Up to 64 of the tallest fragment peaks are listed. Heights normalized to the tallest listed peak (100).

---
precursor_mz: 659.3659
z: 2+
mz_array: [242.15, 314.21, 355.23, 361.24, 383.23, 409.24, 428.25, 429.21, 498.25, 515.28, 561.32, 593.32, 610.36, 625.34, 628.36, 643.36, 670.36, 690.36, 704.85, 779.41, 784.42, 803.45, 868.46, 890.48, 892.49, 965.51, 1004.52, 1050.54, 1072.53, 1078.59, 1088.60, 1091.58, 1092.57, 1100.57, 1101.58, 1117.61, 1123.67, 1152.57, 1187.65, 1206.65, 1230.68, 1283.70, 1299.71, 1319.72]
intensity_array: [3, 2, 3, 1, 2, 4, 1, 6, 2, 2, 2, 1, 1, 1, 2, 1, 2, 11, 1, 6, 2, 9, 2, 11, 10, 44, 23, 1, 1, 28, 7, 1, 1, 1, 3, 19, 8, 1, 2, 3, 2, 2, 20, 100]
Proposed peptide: SLLNSLEEAK[hydroxyisobutyryl]K (confidence 0.85); alternatively SLLNSLEEAKK[hydroxyisobutyryl] (confidence 0.05)
Modified residues: hydroxyisobutyrylation on K10 | Elemental formula: C57H100N14O21 | Calculated monoisotopic mass: 1316.7187 Da | Species: Mus musculus | Observed mass: 1316.717 Da
Fragment ions under the best match: 1004.52 y8; 1117.61 y9; 890.48 y7; 690.36 y5; 803.45 y6; 498.25 b5-NH3; 561.32 y4; 314.21 b3; 628.36 b6; 515.28 b5; 1230.68 y10; 1100.57 y9-NH3; 361.24 y2; 428.25 b4

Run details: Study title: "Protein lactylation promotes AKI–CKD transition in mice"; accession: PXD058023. Sample from Mus musculus. The sample: material: kidney. The proteins had been digested by trypsin. The mass spectrometer was timsTOF Pro. Where isotope peaks gave a fragment's charge, it was converted to its singly charged m/z.